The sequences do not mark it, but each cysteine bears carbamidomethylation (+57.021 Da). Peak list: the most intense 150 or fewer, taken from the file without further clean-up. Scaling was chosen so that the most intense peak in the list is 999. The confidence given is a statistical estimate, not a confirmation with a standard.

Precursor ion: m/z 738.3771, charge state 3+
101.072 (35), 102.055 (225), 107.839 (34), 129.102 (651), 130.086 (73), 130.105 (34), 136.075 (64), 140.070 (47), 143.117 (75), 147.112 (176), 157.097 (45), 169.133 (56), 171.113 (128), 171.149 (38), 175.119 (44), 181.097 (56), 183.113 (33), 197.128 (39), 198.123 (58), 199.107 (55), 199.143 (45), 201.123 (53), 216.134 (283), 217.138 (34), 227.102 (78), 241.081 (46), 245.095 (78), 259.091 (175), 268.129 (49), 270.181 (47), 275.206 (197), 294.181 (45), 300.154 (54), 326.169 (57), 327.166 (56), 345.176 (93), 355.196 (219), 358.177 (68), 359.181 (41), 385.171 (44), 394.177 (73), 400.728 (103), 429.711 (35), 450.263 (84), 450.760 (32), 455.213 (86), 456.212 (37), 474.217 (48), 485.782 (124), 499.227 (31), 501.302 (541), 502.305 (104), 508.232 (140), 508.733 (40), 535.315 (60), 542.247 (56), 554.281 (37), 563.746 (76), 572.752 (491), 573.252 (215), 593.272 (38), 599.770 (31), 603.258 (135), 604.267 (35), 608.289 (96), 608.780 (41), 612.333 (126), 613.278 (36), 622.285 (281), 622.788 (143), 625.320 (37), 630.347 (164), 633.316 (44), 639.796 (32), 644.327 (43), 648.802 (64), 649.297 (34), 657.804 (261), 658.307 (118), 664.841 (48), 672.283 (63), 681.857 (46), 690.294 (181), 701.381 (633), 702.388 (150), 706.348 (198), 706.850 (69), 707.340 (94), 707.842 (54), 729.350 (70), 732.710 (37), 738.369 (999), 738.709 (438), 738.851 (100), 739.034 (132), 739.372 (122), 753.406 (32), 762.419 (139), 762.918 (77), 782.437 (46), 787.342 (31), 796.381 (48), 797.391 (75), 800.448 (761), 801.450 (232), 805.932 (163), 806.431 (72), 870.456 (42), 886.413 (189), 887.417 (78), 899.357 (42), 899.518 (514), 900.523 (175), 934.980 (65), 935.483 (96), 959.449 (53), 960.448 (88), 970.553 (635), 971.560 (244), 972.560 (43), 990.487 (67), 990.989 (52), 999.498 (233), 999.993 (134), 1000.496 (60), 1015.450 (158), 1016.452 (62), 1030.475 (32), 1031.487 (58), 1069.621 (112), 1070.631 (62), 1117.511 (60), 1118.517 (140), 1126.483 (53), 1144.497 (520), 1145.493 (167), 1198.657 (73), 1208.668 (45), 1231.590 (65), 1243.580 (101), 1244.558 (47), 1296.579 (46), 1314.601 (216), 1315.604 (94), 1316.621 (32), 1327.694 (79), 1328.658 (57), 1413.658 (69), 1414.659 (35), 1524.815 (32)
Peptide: SKEEESPVEEVAVVAEPEKK
Chance of being right: 99%
Alternatives: nothing close
Molecular formula: C95H157N23O37
Calculated mass: 2212.1111 Da
Precursor error: -0.7 ppm
Cleavages seen: 17 of 19
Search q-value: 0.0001
Protein match: Nop domain-containing protein (AXG93_3105s1200, A0A176WKQ4)
Position in protein: 556-575
Taxon: Marchantia polymorpha
Matched peaks: 102.06: imm. E, 129.10: y1-H2O, 130.09: y1-NH3, 130.11: y1-H2O isotope, 143.12: int. VA-CO, 147.11: y1, 169.13: int. PV-CO, 171.11: int. VA, 171.15: int. VV-CO, 197.13: int. PV, 198.12: b2-H2O, 199.11: b2-NH3, 199.14: int. VV, 216.13: b2, 217.14: b2 isotope, 227.10: int. EP, 241.08: int. EE-H2O, 259.09: int. EE, 270.18: int. VAV, 275.21: y2, 300.15: int. EVA, 326.17: int. PVE, 327.17: b3-H2O, 345.18: b3, 355.20: int. PEK, 385.17: b7-H2O^2, 394.18: b7^2, 400.73: y7^2, 450.26: y8^2, 450.76: y8^2 isotope, 455.21: int. PVEE, 474.22: b4, 485.78: y9^2, 499.23: b9-H2O^2, 501.30: y4, 502.31: y4 isotope, 508.23: b9^2, 508.73: b9^2 isotope, 535.32: y10^2, 554.28: int. PVEEV, 563.75: b10-H2O^2, 572.75: b10^2, 573.25: b10^2 isotope, 603.26: b5, 604.27: b5 isotope, 612.33: y5-H2O, 613.28: b11-H2O^2, 622.29: b11^2, 622.79: b11^2 isotope, 625.32: int. PVEEVA, 630.35: y5, 648.80: b12-H2O^2, 657.80: b12^2, 658.31: b12^2 isotope, 672.28: b6-H2O, 690.29: b6, 701.38: y6, 702.39: y6 isotope, 707.34: b13^2, 707.84: b13^2 isotope, 753.41: y14-H2O^2, 762.42: y14^2, 762.92: y14^2 isotope, 782.44: y7-H2O, 787.34: b7, 800.45: y7, 801.45: y7 isotope, 805.93: y15^2, 806.43: y15^2 isotope, 870.46: y16^2, 886.41: b8, 887.42: b8 isotope, 899.52: y8, 900.52: y8 isotope, 934.98: y17^2, 935.48: y17^2 isotope, 970.55: y9, 971.56: y9 isotope, 972.56: y9 2nd isotope, 990.49: y18-H2O^2, 990.99: y18-H2O^2 isotope, 999.50: y18^2, 999.99: y18^2 isotope, 1000.50: y18^2 2nd isotope, 1015.45: b9, 1016.45: b9 isotope, 1069.62: y10, 1070.63: y10 isotope, 1126.48: b10-H2O, 1144.50: b10, 1145.49: b10 isotope, 1198.66: y11, 1296.58: b12-H2O, 1314.60: b12, 1315.60: b12 isotope, 1327.69: y12, 1413.66: b13, 1414.66: b13 isotope

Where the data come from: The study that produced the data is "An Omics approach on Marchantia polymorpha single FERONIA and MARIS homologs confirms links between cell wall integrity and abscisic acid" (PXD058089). The specimen is from Marchantia polymorpha. Sample conditions: run type: fraction series; material: thallus with rhizoids; pooled conditions: Tak-1, Tak-2, Mpfer-1, Mpmri-1; extract: strong cation exchange fractionation; fraction: SCX fraction 6. Digest: trypsin. Peptides were fragmented with HCD and the spectra were recorded on Q Exactive Plus.